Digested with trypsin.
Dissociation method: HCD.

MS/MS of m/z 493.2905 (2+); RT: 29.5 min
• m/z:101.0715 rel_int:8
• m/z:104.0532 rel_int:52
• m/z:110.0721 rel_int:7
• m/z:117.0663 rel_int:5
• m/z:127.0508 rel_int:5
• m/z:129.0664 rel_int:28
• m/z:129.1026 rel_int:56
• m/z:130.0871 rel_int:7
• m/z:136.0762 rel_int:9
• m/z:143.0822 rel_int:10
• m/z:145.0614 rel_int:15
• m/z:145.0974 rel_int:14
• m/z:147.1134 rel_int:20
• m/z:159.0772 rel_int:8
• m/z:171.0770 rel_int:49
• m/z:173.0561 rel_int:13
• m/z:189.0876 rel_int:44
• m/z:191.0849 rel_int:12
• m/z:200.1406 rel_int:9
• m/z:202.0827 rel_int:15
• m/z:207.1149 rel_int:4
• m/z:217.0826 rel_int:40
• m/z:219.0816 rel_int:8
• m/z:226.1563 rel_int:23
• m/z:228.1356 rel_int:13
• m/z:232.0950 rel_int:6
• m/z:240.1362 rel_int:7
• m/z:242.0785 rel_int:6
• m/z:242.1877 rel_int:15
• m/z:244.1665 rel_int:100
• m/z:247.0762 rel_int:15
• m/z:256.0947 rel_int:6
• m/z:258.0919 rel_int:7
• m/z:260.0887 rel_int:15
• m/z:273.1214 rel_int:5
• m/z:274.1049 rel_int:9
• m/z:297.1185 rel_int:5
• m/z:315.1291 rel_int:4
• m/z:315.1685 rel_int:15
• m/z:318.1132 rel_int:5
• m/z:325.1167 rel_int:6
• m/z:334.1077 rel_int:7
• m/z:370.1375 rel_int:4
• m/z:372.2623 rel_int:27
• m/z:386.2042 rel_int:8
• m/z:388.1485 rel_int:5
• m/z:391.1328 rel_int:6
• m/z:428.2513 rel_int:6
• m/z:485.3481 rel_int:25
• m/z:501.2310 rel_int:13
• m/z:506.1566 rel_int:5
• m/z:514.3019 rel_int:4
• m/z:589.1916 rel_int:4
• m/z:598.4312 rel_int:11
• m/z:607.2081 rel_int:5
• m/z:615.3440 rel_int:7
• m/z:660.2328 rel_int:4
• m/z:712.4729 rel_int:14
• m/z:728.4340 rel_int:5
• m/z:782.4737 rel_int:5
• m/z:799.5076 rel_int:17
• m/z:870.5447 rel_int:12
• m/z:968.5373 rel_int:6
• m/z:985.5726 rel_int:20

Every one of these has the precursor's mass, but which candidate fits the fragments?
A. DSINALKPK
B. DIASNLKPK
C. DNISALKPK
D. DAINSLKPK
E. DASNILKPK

DASNILKPK, candidate E.

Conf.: high
Assigned peaks:
- 129.1026: y1-H2O
- 130.0871: y1-NH3
- 147.1134: y1
- 159.0772: a2
- 226.1563: y2-H2O
- 244.1665: y2
- 256.0947: b3-H2O
- 273.1214: int ASN
- 274.1049: b3
- 315.1685: int SNI
- 370.1375: b4-H2O
- 372.2623: y3
- 386.2042: int ASNI
- 388.1485: b4
- 428.2513: int SNIL
- 485.3481: y4
- 501.2310: b5
- 598.4312: y5
- 712.4729: y6
- 782.4737: y7-NH3
- 799.5076: y7
- 870.5447: y8
- 985.5726: p